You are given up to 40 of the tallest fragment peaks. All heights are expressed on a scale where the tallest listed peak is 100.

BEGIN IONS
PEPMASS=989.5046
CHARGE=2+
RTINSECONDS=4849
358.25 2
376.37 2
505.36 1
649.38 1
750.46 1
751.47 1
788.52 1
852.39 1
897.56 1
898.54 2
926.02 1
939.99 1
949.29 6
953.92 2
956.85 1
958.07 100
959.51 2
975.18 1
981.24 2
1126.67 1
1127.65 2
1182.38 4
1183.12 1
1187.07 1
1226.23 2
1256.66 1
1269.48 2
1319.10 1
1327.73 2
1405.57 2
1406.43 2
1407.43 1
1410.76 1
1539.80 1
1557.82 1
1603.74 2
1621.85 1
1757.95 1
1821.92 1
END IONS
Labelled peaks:
* 376.37 = y1+
* 649.38 = y4+
* 750.46 = y5+
* 981.24 = precursor-NH3++
Top hit: [TMT6plex]-QFM[Oxidation]AETQFTSGEK[TMT6plex], probability 0.90
Calculated monoisotopic mass: 1976.9919 Da; Explained intensity: 4%; Backbone bonds with an ion: 3 of 12; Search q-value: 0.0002; From protein: Caprin-1 (CAPRIN1, Q14444); Location: 298-310; Organism: Homo sapiens; Order not fixed by the main ion series: Q1-F8, S10-E12

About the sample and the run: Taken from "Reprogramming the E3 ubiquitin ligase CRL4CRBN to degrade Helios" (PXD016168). Sample from Homo sapiens. Sample details: run type: fraction series; strain: Jurkat; material: cells; health: T-cell acute lymphoblastic leukemia cell line; time: 4 hours; tmt channels: vehicle (DMSO) x3, ALV1 1 µM, ALV2 1 µM; fraction: 22. Peptides were generated by digestion with trypsin. For these measurements the instrument was Orbitrap Fusion Lumos and fragmentation was done by CID. Fragment masses are of low resolution, good to about 0.5 m/z.